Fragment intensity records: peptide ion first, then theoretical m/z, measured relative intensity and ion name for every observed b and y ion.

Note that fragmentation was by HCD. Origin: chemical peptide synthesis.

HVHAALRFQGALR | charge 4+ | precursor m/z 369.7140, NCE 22
175.119	8 [y1]
187.600	24 [b3^2+]
223.119	20 [b4^2+]
237.135	8 [b2]
258.638	9 [b5^2+]
262.489	2 [b7^3+]
288.203	7 [y2]
315.180	2 [b6^2+]
344.542	2 [y9^3+]
354.198	4 [b9^3+]
359.240	2 [y3]
368.221	8 [y10^3+]
373.205	5 [b10^3+]
374.194	29 [b3]
396.884	1 [b11^3+]
413.907	5 [y11^3+]
416.262	12 [y4]
424.248	9 [y7^2+]
445.231	4 [b4]
446.930	8 [y12^3+]
466.764	2 [b8^2+]
480.791	73 [y8^2+]
516.309	100 [y9^2+]
530.794	1 [b9^2+]
544.320	2 [y5]
551.828	42 [y10^2+]
559.304	4 [b10^2+]
594.823	5 [b11^2+]
691.389	2 [y6]

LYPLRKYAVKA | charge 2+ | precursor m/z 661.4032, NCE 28
218.150	31 [y2]
277.155	12 [b2]
317.218	6 [y3]
388.255	3 [y4]
523.329	75 [y9^2+]
552.832	4 [b9^2+]
604.861	10 [y10^2+]
616.879	100 [b10^2+]
771.488	5 [b6]
934.551	3 [b7]
1005.588	9 [b8]
1045.652	32 [y9]
1104.656	31 [b9]

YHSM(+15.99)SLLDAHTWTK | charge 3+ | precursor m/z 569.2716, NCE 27
147.113	15 [y1]
248.160	12 [y2]
301.130	100 [b2]
336.677	27 [y5^2+]
368.160	5 [b6^2+]
372.195	46 [y6^2+]
424.702	5 [b7^2+]
429.709	6 [y7^2+]
434.240	14 [y3]
486.251	4 [y8^2+]
535.287	27 [y4]
622.229	23 [b5]
636.788	5 [b11^2+]
672.346	35 [y5]
703.343	74 [y12^2+]
735.313	21 [b6]
743.383	16 [y6]
771.872	7 [y13^2+]
780.351	13 [b13^2+]
858.410	57 [y7]
963.424	22 [b8]
971.495	29 [y8]
1034.461	6 [b9]
1171.611	7 [y10]

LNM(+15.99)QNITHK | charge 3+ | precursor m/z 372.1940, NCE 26
147.113	37 [y1]
228.134	23 [b2]
284.172	50 [y2]
375.170	21 [b3]
385.219	100 [y3]
444.224	39 [y7^2+]
498.303	26 [y4]
501.245	63 [y8^2+]
503.228	10 [b4]
612.346	23 [y5]
617.271	20 [b5]
740.405	30 [y6]